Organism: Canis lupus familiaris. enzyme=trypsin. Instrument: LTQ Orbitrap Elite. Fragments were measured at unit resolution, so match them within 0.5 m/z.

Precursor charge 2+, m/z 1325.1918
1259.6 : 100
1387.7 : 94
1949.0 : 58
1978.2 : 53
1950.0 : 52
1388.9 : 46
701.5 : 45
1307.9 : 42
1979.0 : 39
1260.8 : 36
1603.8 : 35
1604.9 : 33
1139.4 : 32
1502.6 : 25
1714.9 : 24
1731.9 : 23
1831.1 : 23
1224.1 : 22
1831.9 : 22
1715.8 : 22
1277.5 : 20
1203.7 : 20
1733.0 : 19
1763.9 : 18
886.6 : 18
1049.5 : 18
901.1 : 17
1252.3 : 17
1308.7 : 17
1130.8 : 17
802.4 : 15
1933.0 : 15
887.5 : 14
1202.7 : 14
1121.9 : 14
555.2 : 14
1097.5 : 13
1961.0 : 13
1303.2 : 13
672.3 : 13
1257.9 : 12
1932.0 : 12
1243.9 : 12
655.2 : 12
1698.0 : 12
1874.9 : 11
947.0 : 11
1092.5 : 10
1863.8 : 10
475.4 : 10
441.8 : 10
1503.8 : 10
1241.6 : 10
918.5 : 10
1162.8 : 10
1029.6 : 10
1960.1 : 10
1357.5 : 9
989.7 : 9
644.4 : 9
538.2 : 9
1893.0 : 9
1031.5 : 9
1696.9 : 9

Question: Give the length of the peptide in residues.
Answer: The peptide has 22 residues.

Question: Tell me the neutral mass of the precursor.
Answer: 2648.369 Da, i.e. (m/z − 1.00728) × 2.

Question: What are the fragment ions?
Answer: 475.4 (y4); 701.5 (y6 +PE); 886.6 (y7 +K(+57.02)); 1049.5 (y8 +Y); 1162.8 (y9 +I); 1259.6 (y10 +P); 1387.7 (y11 +K); 1502.6 (y12 +D); 1603.8 (y13 +T); 1731.9 (y14 +Q); 1831.1 (y15 +V); 1978.2 (y16 +F); 989.7 (y16++); 1139.4 (y19++ +SLV); 1203.7 (y20++ +E); 672.3 (b6); 918.5 (b8 +FV); 1763.9 (b15); 1949.0 (b16 +K(+57.02)); 1202.7 (b20++); 1252.3 (b21++ +V); 1031.5 (y8-H2O); 1241.6 (y10-H2O); 1714.9 (y14-NH3); 1960.1 (y16-H2O); 1961.0 (y16-NH3); 555.2 (b5-H2O); 655.2 (b6-NH3); 802.4 (b7-NH3); 1029.6 (b9-NH3); 1932.0 (b16-NH3); 644.4 (a6); 1260.8 (y10 13C); 1388.9 (y11 13C); 1503.8 (y12 13C); 1604.9 (y13 13C); 1715.8 (y14-NH3 13C); 1733.0 (y14 13C); 1933.0 (b16-NH3 13C); 1950.0 (b16 13C); 1979.0 (y16 13C)

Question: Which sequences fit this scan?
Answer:
1. NEESLVFVQTDKPIYK(+57.02)PEQTVK - 90%

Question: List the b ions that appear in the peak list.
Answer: b6, b8, b15, b16, b20 and b21.

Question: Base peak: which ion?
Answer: m/z 1259.6: y10, the last 10 residues (PIYKPEQTVK), charge 1+.

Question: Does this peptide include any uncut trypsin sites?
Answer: No missed cleavages.

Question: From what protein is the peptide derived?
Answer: Alpha-2-macroglobulin (A2M, Q7SIH1, Bos taurus), residues 124 to 145.